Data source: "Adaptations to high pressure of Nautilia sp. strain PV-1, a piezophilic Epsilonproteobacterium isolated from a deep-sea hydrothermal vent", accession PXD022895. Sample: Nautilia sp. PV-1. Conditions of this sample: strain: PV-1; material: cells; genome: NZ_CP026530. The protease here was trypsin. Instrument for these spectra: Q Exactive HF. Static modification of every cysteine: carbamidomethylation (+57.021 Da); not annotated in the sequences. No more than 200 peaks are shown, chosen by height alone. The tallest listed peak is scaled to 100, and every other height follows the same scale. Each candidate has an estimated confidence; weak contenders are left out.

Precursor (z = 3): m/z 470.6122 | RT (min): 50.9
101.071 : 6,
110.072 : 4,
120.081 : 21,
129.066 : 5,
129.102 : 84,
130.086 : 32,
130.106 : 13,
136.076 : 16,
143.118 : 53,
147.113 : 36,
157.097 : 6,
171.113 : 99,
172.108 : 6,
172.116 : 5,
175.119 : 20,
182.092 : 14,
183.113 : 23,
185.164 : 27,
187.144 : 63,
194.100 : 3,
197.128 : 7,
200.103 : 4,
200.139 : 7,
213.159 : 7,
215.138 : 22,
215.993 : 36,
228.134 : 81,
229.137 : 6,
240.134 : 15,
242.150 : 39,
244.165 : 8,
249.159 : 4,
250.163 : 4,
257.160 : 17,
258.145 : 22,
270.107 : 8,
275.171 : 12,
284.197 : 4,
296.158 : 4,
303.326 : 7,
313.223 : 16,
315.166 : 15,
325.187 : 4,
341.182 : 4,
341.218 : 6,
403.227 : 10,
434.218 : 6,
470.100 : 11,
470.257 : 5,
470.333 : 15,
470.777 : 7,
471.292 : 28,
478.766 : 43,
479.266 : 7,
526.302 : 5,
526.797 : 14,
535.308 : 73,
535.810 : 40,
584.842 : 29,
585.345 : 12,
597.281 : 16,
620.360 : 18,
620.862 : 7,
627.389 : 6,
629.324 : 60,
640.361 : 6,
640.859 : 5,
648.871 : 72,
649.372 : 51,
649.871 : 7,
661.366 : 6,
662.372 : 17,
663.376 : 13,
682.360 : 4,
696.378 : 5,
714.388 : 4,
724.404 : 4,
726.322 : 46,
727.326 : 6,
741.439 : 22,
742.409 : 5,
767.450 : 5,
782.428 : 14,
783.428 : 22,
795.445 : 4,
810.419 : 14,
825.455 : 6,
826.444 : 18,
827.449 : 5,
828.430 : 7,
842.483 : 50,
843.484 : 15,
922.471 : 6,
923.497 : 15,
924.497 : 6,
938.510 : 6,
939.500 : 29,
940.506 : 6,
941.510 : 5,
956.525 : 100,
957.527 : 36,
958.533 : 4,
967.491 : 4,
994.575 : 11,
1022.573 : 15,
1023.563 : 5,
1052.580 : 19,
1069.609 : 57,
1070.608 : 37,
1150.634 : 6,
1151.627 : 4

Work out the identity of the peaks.
956.525: y8; 171.113: b2; 129.102: y1-H2O; 228.134: int(LN); 535.308: y9^2+; 648.871: y12^2+; 1069.609: y9; 143.118: a2; 649.372: y12^2+ M+1; 842.483: y7; 478.766: y8^2+; 535.810: y9^2+ M+1; 242.150: b3; 1070.608: y9 M+1; 147.113: y1; 957.527: y8 M+1; 130.086: y1-NH3; 939.500: y8-NH3; 584.842: y10^2+; 185.164: int(VL-CO); 783.428: b8; 741.439: y6; 258.145: y2-NH3; 1052.580: y9-NH3; 620.360: y11^2+; 257.160: y2-H2O; 313.223: a4; 843.484: y7 M+1; 526.797: y9-NH3^2+; 130.106: y1-H2O M+1; 275.171: y2; 585.345: y10^2+ M+1; 213.159: int(VL); 197.128: int(PV); 649.871: y12^2+ M+2; 200.139: int(LN-CO); 620.862: y11^2+ M+1; 479.266: y8^2+ M+1; 627.389: y5; 101.071: Imm-Q; 938.510: y8-H2O; 341.218: b4; 640.361: y12-NH3^2+; 940.506: y8-NH3 M+1; 825.455: y7-NH3; 229.137: int(LN) M+1; 526.302: y9-H2O^2+; 172.116: b2 M+1; 941.510: y8-NH3 M+2; 129.066: int(GA); 640.859: y12-NH3^2+ M+1; 724.404: y6-NH3; 325.187: int(PVQ); 958.533: y8 M+2; 284.197: int(AVL)

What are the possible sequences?
IGAVLNTNRPVQK
Match probability: 0.99

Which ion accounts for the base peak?
That peak, m/z 956.525, is y8: the last 8 residues (NTNRPVQK), charge 1+.

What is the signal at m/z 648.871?
The peak at m/z 648.871 belongs to y12^2+, i.e. the last 12 residues (GAVLNTNRPVQK), charge 2+.

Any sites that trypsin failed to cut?
Missed cleavages: none.

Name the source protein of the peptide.
Heat shock protein Hsp20 (NAMH_1700, B9L6U2, Nautilia profundicola), residues 19 to 31.